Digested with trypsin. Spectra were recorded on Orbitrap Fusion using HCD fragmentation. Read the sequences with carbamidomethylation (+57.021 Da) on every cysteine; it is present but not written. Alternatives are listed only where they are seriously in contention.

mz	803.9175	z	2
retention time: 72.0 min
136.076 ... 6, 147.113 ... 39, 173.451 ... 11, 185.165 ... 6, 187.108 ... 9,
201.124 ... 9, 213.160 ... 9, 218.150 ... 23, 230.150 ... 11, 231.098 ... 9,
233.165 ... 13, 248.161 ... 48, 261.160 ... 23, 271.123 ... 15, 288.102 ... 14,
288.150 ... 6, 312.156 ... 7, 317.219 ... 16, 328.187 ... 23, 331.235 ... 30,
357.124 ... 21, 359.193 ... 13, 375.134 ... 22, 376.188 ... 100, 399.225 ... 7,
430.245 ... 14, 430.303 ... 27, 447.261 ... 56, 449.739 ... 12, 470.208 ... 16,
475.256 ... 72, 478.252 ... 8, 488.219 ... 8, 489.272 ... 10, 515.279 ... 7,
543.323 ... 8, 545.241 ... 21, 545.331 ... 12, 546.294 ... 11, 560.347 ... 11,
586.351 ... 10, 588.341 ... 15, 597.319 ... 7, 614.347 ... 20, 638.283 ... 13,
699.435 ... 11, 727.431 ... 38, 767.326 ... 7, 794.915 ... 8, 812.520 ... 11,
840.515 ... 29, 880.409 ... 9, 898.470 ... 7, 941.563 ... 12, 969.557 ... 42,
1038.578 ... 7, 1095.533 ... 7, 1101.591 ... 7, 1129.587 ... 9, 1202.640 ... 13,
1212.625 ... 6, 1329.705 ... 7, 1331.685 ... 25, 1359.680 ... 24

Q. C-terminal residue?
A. Lysine (K).

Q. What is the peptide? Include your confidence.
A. MRVQVILECTETK
ID confidence: 0.99

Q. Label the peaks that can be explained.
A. 147.113 -> y1, 230.150 -> y2-18, 248.161 -> y2, 271.123 -> b2-17, 288.150 -> b2, 359.193 -> y3-18, 478.252 -> y4, 515.279 -> b4, 586.351 -> a5, 597.319 -> b5-17, 614.347 -> b5, 638.283 -> y5, 699.435 -> a6, 727.431 -> b6, 767.326 -> y6, 794.915 -> precursor-18^2, 812.520 -> a7, 840.515 -> b7, 880.409 -> y7, 941.563 -> a8, 969.557 -> b8, 1101.591 -> a9, 1129.587 -> b9, 1212.625 -> b10-18, 1331.685 -> a11, 1359.680 -> b11

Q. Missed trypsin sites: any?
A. missed=1; after R2.